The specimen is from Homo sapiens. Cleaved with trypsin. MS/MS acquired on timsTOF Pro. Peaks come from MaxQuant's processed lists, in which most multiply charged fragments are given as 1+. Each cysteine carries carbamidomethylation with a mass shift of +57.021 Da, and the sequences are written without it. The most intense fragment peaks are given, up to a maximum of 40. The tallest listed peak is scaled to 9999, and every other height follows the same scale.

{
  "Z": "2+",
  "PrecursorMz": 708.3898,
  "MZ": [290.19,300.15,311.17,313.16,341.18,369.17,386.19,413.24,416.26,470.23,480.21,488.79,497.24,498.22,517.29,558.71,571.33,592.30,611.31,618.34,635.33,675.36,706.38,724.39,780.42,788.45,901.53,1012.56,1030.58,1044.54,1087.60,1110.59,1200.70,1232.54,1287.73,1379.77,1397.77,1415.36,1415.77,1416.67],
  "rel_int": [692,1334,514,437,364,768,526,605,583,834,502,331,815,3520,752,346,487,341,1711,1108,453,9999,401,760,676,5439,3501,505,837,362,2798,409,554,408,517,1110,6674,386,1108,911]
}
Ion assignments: 300.15 internal LGE, 311.17 b3-H2O+, 369.17 b4-NH3+, 413.24 internal LGEL, 497.24 b5-H2O+, 498.22 b5-NH3+, 517.29 y5+, 611.31 b6-NH3+, 618.34 y6+, 675.36 y7+, 724.39 b7-NH3+, 780.42 b8-H2O+, 788.45 y8+, 901.53 y9+, 1012.56 b10+, 1030.58 y10+, 1087.60 y11+, 1110.59 b11-NH3+, 1200.70 y12+, 1287.73 y13+, 1415.77 prec+
Proposed peptide: QSLGELIGTLN(deam)AAK
Match probability: 90%
Next best: none
Modified residues: deamidation on N11
Theoretical neutral mass: 1414.7668 Da
Matched intensity: 70%
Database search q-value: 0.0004
Source protein: Triosephosphate isomerase (TPI1, P60174)
Protein positions: 20-33
Organism: Homo sapiens
Neutral mass: 1414.765 Da
Order not fixed by the main ion series: N11-K14